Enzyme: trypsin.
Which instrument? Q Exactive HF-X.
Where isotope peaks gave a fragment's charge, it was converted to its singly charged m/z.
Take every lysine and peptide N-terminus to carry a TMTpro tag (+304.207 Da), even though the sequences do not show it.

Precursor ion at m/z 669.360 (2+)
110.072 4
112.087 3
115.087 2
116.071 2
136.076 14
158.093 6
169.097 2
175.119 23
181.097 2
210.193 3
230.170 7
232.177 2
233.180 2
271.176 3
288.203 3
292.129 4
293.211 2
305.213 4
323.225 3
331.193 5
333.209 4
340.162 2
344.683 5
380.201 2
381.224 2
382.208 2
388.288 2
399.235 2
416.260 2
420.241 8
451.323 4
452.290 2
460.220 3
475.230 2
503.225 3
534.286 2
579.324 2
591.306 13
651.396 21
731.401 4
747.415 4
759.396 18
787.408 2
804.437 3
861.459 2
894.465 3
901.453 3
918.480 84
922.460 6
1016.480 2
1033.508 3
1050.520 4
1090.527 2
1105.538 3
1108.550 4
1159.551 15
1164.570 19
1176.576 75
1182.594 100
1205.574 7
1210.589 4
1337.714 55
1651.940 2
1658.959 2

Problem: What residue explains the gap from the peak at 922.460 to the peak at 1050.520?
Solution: Gap of 128.060 observed, consistent with residue mass 128.059 for glutamine (Q).

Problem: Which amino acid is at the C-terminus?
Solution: Arginine [R].

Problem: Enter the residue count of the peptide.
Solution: Number of residues: 10.

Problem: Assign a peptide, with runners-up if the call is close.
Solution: N(+0.98)GGGPAYQLR - 0.99

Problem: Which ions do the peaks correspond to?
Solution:
175.119 → y1
288.203 → y2
416.260 → y3
579.324 → y4
747.415 → y6
804.437 → y7
861.459 → y8
918.480 → y9
420.241 → b1
534.286 → b3
591.306 → b4
759.396 → b6
922.460 → b7
1050.520 → b8
158.093 → y1-NH3
271.176 → y2-NH3
399.235 → y3-NH3
787.408 → y7-NH3
901.453 → y9-NH3
731.401 → a6
894.465 → a7
1337.714 → p
460.220 → internal PAYQ
112.087 → imm R-NH3
136.076 → imm Y
305.213 → intact tag

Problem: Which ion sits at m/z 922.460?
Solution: For m/z 922.460, the assignment is b7: the first 7 residues (NGGGPAY), charge 1+.